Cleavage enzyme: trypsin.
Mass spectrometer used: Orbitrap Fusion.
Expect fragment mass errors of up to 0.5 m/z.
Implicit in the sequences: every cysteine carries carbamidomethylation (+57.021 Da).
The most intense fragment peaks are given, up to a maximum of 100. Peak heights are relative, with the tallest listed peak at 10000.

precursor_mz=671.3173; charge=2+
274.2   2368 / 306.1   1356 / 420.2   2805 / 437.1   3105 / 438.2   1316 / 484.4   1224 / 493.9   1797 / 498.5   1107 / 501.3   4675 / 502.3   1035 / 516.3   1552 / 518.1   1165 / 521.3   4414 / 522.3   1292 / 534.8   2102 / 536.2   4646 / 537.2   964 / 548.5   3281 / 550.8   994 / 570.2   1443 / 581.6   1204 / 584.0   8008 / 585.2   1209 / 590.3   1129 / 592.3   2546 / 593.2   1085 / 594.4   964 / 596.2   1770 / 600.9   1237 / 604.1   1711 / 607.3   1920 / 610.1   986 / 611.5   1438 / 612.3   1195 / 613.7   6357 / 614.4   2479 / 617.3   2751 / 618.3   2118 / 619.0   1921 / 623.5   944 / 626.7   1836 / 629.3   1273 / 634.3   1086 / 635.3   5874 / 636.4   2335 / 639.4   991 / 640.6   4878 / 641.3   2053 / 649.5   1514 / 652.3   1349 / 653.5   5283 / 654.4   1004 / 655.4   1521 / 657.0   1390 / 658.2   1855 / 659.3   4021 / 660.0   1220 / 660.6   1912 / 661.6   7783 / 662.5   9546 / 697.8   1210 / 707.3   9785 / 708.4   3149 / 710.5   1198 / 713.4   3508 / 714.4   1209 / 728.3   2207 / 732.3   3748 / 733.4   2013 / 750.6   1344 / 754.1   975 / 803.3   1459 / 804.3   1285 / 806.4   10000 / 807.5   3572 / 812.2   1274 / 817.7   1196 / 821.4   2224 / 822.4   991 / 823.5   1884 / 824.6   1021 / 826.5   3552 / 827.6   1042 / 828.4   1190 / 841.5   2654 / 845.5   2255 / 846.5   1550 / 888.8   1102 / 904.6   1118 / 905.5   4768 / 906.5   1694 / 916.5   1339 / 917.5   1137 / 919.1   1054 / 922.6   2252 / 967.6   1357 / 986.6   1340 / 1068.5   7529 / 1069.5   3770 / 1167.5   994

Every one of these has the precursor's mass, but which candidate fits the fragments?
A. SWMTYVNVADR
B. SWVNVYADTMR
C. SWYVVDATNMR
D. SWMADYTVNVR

Answer: C
For the b and y ions, the match counts are 4 for A, 7 for B, 17 for C and 5 for D.

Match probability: 0.99
Explained peaks: b2+ at 274.2 | y2+ at 306.1 | y3+ at 420.2 | b3+ at 437.1 | y4+ at 521.3 | y4+ isotope at 522.3 | b4+ at 536.2 | b4+ isotope at 537.2 | y5+ at 592.3 | y5+ isotope at 593.2 | b5-H2O+ at 617.3 | b5+ at 635.3 | b5+ isotope at 636.4 | parent-H2O++ at 662.5 | y6+ at 707.3 | y6+ isotope at 708.4 | b6-H2O+ at 732.3 | b6-H2O+ isotope at 733.4 | y7+ at 806.4 | y7+ isotope at 807.5 | b7+ at 821.4 | b7+ isotope at 822.4 | y8+ at 905.5 | y8+ isotope at 906.5 | y9+ at 1068.5 | y9+ isotope at 1069.5 | b10+ at 1167.5